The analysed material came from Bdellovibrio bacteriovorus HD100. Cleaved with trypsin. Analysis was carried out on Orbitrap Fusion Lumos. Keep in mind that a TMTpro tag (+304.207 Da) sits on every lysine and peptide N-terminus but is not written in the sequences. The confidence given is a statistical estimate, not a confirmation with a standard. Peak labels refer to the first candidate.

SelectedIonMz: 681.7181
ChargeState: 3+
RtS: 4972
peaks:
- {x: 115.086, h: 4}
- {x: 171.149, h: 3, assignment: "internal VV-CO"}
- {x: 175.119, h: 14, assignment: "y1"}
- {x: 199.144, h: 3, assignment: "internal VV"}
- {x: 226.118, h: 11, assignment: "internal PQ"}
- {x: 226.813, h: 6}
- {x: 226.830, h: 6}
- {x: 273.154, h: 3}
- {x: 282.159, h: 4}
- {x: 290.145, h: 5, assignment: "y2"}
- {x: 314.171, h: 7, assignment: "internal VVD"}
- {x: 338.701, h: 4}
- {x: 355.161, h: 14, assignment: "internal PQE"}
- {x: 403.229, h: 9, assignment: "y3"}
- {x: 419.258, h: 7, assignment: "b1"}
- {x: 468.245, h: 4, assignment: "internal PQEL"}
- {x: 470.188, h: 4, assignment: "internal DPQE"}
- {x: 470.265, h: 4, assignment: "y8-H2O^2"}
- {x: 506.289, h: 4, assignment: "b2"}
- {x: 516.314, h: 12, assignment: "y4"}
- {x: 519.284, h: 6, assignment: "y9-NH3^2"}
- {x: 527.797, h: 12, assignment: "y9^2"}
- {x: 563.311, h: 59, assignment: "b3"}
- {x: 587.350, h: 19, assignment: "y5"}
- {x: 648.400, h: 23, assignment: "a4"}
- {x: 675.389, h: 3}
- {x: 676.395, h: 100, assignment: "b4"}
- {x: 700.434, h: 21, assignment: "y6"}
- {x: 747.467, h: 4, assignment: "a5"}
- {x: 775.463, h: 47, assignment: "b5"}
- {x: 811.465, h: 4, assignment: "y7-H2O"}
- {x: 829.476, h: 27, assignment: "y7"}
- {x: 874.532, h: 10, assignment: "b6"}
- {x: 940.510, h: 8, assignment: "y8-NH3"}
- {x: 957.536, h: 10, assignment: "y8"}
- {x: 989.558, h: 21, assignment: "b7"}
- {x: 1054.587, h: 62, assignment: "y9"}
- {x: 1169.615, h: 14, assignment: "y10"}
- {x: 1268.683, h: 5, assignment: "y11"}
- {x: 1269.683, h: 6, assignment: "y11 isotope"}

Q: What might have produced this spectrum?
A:
1. NSGIVVDPQELALLDR - 0.99

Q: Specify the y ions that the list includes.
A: y1, y2, y3, y4, y5, y6, y7, y8, y9, y10 and y11.

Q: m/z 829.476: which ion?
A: Ion: y7. m/z: 829.476. Corresponds to the last 7 residues (ELALLDR), charge 1+.

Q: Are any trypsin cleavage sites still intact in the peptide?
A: None present.